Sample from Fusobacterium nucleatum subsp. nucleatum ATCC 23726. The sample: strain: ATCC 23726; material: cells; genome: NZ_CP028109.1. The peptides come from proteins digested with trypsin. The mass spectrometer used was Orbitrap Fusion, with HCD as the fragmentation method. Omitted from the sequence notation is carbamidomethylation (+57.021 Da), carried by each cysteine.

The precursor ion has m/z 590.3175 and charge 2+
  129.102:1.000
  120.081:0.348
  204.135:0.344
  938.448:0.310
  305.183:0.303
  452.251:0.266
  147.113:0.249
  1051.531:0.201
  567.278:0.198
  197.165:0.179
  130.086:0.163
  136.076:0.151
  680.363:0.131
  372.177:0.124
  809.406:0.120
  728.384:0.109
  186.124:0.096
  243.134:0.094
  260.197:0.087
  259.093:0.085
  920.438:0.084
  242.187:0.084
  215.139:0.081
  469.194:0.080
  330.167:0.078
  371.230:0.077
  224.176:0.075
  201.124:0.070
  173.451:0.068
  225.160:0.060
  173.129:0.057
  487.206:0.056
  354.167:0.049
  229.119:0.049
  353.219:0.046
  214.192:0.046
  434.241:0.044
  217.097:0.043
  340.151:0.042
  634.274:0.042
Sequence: KLEEIDFTGK - 99%
Calculated monoisotopic mass: 1178.6183 Da; Explained intensity: 86%; Bonds covered: 9 of 9; From protein: Flavodoxin (HMPREF0397_0602, D5RBL7); Organism: Fusobacterium nucleatum; Measured neutral mass: 1178.620 Da
Assignments:
  129.102:1.000 <y1-H2O>
  120.081:0.348 <F immonium>
  204.135:0.344 <y2>
  938.448:0.310 <y8>
  305.183:0.303 <y3>
  452.251:0.266 <y4>
  147.113:0.249 <y1>
  1051.531:0.201 <y9>
  567.278:0.198 <y5>
  197.165:0.179 <unknown>
  130.086:0.163 <y1-NH3>
  136.076:0.151 <unknown>
  680.363:0.131 <y6>
  372.177:0.124 <int(LEE)>
  809.406:0.120 <y7>
  728.384:0.109 <b6>
  186.124:0.096 <y2-H2O>
  243.134:0.094 <int(LE)>
  260.197:0.087 <unknown>
  259.093:0.085 <int(EE)>
  920.438:0.084 <y8-H2O>
  242.187:0.084 <b2>
  215.139:0.081 <int(LE-CO)>
  469.194:0.080 <unknown>
  330.167:0.078 <unknown>
  371.230:0.077 <b3>
  224.176:0.075 <b2-H2O>
  201.124:0.070 <int(ID-CO)>
  173.451:0.068 <unknown>
  225.160:0.060 <b2-NH3>
  173.129:0.057 <unknown>
  487.206:0.056 <int(EEID)>
  354.167:0.049 <int(LEE-H2O)>
  229.119:0.049 <int(ID)>
  353.219:0.046 <b3-H2O>
  214.192:0.046 <a2>
  434.241:0.044 <y4-H2O>
  217.097:0.043 <unknown>
  340.151:0.042 <unknown>
  634.274:0.042 <unknown>